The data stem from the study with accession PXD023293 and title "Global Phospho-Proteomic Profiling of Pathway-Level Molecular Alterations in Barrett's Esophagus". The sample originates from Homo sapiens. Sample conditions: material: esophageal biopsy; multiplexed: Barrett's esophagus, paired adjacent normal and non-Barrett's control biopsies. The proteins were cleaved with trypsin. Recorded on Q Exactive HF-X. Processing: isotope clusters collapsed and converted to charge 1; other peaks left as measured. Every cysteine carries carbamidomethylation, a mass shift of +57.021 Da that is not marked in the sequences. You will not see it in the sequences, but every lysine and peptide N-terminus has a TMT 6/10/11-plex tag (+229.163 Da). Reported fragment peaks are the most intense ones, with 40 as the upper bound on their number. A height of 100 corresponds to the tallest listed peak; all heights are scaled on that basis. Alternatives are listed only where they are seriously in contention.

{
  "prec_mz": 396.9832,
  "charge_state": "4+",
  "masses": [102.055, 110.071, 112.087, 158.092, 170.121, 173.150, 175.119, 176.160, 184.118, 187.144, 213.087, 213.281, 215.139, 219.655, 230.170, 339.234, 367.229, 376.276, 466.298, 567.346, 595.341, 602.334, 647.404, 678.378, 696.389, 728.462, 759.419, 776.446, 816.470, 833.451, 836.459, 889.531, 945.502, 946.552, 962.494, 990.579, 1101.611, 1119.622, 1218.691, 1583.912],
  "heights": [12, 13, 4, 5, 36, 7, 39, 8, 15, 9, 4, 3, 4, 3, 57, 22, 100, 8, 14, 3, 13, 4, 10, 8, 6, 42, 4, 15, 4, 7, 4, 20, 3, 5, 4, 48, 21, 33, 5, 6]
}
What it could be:
1. HVETLEKDR	99%
Mods: only the fixed ones
Calculated monoisotopic mass: 1583.9037 Da
Intensity explained: 77%
Cleavages seen: 7 of 8
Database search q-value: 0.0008
From protein: Interleukin-36 alpha (IL36A, Q9UHA7)
Protein positions: 51-59
Observed mass: 1583.904 Da
Residues the ladder does not order: K7-D8
Peak labels: E immonium (102.055) | H immonium (110.071) | R-NH3 immonium (112.087) | y1-NH3 (158.092) | y1 (175.119) | b1++ (184.118) | internal TL-CO (187.144) | internal TL (215.139) | tag ion (230.170) | a1 (339.234) | b1 (367.229) | b2 (466.298) | a3 (567.346) | b3 (595.341) | internal EKD (602.334) | y3 (647.404) | b4-H2O (678.378) | b4 (696.389) | y4-NH3 (759.419) | y4 (776.446) | y5 (889.531) | y6 (990.579) | y7-H2O (1101.611) | y7 (1119.622) | y8 (1218.691)